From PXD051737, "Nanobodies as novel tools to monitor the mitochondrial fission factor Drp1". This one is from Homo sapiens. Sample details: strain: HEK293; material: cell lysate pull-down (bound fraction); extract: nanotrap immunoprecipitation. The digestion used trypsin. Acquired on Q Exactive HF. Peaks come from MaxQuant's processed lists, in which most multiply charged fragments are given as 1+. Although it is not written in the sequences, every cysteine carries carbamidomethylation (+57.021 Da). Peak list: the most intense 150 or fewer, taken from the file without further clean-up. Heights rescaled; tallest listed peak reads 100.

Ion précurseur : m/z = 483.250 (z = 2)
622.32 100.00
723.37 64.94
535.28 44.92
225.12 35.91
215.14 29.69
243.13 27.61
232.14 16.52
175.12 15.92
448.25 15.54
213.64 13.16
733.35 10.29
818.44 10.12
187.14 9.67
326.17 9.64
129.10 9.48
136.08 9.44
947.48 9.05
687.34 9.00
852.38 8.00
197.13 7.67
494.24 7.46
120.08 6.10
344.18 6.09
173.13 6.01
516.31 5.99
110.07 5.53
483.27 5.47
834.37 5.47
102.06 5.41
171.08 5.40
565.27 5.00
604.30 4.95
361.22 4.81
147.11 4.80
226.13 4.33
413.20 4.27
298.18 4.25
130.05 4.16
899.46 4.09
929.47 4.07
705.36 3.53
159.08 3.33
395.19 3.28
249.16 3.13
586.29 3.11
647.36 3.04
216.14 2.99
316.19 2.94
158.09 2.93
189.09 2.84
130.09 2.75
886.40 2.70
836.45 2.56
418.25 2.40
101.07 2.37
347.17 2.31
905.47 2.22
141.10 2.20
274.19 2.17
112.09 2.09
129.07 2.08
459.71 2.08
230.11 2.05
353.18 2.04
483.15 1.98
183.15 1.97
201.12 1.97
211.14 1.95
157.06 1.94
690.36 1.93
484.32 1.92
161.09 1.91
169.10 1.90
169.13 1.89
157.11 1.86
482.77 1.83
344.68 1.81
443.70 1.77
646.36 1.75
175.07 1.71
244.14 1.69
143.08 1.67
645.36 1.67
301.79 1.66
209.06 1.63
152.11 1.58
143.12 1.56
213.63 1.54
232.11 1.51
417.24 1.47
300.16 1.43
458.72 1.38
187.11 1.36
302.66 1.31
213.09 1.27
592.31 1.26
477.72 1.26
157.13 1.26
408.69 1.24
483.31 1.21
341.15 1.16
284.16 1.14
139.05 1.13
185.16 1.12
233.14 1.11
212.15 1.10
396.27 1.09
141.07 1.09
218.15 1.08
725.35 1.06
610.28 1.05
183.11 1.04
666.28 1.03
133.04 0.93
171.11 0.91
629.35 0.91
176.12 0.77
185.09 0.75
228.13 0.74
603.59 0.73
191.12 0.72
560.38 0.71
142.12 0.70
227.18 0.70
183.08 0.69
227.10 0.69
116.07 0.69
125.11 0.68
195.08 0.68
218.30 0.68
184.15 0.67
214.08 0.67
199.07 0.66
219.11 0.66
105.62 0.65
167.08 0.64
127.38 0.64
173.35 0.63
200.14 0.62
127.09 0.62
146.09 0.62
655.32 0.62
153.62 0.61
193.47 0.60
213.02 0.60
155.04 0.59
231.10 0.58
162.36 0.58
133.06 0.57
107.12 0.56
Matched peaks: a1 (102.06), R-NH3 immonium (112.09), b1 (130.05), int SS-H2O (157.06), y1-H2O (157.11), y1-NH3 (158.09), int TS-CO (161.09), int SV-H2O (169.10), int TS-H2O (171.08), int SS (175.07), y1 (175.12), y1+i (176.12), int SV (187.11), int TS (189.09), a2 (215.14), a2+i (216.14), b2-H2O (225.12), b2-H2O+i (226.13), b2 (243.13), b2+i (244.14), y2 (274.19), y6-H2O²⁺ (302.66), a3 (316.19), b3-H2O (326.17), b3 (344.18), y7-H2O²⁺ (353.18), y3 (361.22), b4-H2O (413.20), y4 (448.25), y5 (535.28), y6-H2O (604.30), y6 (622.32), y7-H2O (705.36), y7 (723.37), y8-H2O (818.44), y8 (836.45)
Proposed peptides:
1. (+42.01)-SLTSSSSVR (99%)
Mods: acetylation on the N-terminus; Chemical formula: C38H68N12O17; Backbone bonds with an ion: 8 of 8; From protein: CDGSH iron-sulfur domain-containing protein 1 (CISD1, Q9NZ45); Residues: 2-10; Taxon: Homo sapiens; Precursor neutral mass: 964.485 Da; Stretches of unproven order: none